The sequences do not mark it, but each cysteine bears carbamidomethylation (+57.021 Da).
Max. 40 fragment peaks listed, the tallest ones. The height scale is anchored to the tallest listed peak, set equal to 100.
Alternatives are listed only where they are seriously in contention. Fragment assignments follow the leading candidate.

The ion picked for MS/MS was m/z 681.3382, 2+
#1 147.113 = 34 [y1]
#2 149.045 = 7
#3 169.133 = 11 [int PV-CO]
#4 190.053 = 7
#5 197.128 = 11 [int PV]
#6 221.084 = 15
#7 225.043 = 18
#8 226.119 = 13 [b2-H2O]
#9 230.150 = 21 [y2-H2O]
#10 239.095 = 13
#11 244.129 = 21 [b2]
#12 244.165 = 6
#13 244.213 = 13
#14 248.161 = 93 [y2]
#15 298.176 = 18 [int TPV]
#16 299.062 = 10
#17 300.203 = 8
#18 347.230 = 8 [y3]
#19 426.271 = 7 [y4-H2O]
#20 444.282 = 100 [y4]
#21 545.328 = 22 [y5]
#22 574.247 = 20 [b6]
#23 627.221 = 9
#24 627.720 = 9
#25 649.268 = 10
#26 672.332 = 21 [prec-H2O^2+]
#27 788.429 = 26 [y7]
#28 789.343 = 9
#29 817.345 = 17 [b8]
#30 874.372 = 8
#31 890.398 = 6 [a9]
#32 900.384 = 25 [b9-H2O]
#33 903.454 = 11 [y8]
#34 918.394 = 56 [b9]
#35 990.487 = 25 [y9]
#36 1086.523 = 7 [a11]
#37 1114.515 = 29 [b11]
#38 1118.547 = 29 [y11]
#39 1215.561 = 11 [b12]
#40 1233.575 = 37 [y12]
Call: KDGASDGWTPVTK - 0.99
Modified residues: none
Precursor error: -0.3 ppm
Intensity explained: 83%
Bond coverage: 10 of 12
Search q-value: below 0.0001
Protein: Small ribosomal subunit protein uS5 (EHI_020280, C4M7U0)
Location: 30-42
Neutral mass: 1360.662 Da
Residues whose order the peaks leave open: G3-A4, G7-W8

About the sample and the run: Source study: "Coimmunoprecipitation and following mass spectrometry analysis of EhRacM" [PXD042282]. The sample derives from Entamoeba histolytica HM-1:IMSS. Conditions of this sample: strain: HM-1:IMSS; material: trophozoites; genotype: empty vector (pEhEx-HA mock); treatment: DSP crosslinking; medium: BIS medium; extract: anti-HA co-immunoprecipitation eluate. Digestion enzyme: trypsin. Acquisition was done on Orbitrap Fusion Lumos.